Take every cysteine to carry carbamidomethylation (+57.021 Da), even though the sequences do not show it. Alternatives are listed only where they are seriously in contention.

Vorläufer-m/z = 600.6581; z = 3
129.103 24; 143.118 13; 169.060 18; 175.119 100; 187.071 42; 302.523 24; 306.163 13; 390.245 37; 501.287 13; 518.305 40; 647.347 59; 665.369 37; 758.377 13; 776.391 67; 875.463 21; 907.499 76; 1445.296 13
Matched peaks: [(175.12, "y1"), (390.25, "y3"), (518.31, "y4"), (647.35, "y5"), (776.39, "y6"), (875.46, "y7"), (187.07, "b2"), (758.38, "y6-H2O"), (169.06, "b2-H2O"), (665.37, "b6-H2O"), (907.50, "b8-H2O")]
Shortlist: {"EGLNLRLEVEEQSKR": "99%"}
Monoisotopic mass: 1798.9537 Da | Mass error: -0.7 ppm | Matched intensity: 84% | Bonds covered: 7 of 14 | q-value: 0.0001 | Measured neutral mass: 1798.952 Da | Stretches of unproven order: E1-G2, L3-E8, S13-K14

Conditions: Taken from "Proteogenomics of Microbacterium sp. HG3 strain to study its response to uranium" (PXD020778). Source species: Microbacterium sp. Proteins were separated by SDS-PAGE, gel bands were excised and digested with trypsin, and peptides were analysed by nanoLC-MS/MS with a 180-min gradient on a Q Exactive HF. Sample conditions: strain: HG3. Enzyme: trypsin. Which instrument? Q Exactive HF.